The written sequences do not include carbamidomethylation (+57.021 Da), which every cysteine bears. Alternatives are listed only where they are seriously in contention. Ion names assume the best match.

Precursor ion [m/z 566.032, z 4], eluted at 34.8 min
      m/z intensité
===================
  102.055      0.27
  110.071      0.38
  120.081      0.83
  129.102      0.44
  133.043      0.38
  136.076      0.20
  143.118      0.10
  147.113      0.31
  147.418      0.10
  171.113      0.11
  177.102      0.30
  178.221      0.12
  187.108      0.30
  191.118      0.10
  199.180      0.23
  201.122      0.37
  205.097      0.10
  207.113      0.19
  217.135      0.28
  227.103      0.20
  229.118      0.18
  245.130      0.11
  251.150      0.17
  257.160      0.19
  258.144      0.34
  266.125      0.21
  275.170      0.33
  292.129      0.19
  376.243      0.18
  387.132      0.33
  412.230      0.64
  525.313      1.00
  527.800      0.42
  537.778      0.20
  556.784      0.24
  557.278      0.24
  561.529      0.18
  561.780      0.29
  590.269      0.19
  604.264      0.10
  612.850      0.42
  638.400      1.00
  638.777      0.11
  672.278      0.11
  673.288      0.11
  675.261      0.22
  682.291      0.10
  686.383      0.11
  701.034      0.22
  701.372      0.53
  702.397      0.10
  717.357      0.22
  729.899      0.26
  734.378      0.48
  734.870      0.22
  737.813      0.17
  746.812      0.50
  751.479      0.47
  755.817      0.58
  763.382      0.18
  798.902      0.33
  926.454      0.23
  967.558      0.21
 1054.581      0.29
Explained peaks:
y1 +K 147.11
y2 +Q 275.17
y3 +H 412.23
y4 +L 525.31
y5 +L 638.40
y6 +L 751.48
y6²⁺ 376.24
y8 +SE 967.56
y9 +S 1054.58
y9²⁺ 527.80
y11²⁺ +GL 612.85
y12²⁺ +F 686.38
y13²⁺ +S 729.90
y18³⁺ 701.03
b3 +CPE 387.13
b5 +CK 675.26
b10²⁺ 604.26
b13²⁺ +SSE 755.82
y1-H2O 129.10
y2-H2O 257.16
y2-NH3 258.14
b11-H2O²⁺ 638.78
b12-H2O²⁺ 682.29
b13-H2O²⁺ 746.81
a1 133.04
prec-H2O⁴⁺ 561.53
internal GL-CO 143.12
internal GL 171.11
internal FG-CO 177.10
internal LS 201.12
internal FG 205.10
internal PE 227.10
internal LH 251.15
internal HQ 266.13
internal SFG 292.13
immonium E 102.06
immonium H 110.07
immonium F 120.08
prec-H2O⁴⁺ iso1 561.78
y18³⁺ iso1 701.37
Suggested sequence: CPECKQSFGLSSELLLHQK, probability 0.99
Molecular formula: C97H157N27O31S2
Theoretical neutral mass: 2260.0980 Da
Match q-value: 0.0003
Observed mass: 2260.099 Da
Residues whose order the peaks leave open: P2-E3, C4-K5, G9-L10, S12-E13

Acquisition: Sample conditions: run type: standard; material: synthetic tryptic peptide pool. Spectra were recorded on Orbitrap Fusion ETD using HCD fragmentation. The sample consists of synthetic peptides.